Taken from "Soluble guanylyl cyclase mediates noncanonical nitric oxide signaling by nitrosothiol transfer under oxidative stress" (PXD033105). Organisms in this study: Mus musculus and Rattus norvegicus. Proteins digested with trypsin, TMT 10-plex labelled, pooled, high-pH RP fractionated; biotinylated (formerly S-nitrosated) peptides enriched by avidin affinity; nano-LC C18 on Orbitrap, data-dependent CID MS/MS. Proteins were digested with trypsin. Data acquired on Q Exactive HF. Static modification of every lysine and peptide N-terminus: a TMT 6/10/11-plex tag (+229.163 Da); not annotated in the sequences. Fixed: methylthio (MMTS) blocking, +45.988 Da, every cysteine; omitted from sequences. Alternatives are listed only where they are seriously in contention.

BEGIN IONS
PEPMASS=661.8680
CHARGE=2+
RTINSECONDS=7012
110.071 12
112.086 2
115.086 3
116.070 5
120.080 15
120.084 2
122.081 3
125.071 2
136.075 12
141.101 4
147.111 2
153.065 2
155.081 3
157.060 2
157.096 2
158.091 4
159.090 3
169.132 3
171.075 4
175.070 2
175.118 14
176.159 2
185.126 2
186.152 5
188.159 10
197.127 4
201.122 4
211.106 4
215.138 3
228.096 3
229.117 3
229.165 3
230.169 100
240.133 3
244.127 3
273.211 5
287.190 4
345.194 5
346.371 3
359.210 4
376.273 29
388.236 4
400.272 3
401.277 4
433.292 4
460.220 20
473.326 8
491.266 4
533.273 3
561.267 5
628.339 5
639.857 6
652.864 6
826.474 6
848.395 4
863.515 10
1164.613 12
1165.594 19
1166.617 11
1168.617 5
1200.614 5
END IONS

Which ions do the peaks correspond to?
{"376.27": "y1", "863.52": "y5", "345.19": "b1", "460.22": "b2", "561.27": "b3", "848.40": "b5", "533.27": "a3", "652.86": "precursor-H2O++", "159.09": "imm W", "230.17": "cleaved tag"}

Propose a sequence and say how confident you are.
1. DDTTWVK (90%)

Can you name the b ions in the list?
b1, b2, b3 and b5.

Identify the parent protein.
Microtubule-actin cross-linking factor 1, isoforms 6/7 (Macf1, Q69ZZ9, Mus musculus), residues 2651 to 2657; the same sequence is also encoded elsewhere (other genes: 1).

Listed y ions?
y1 and y5.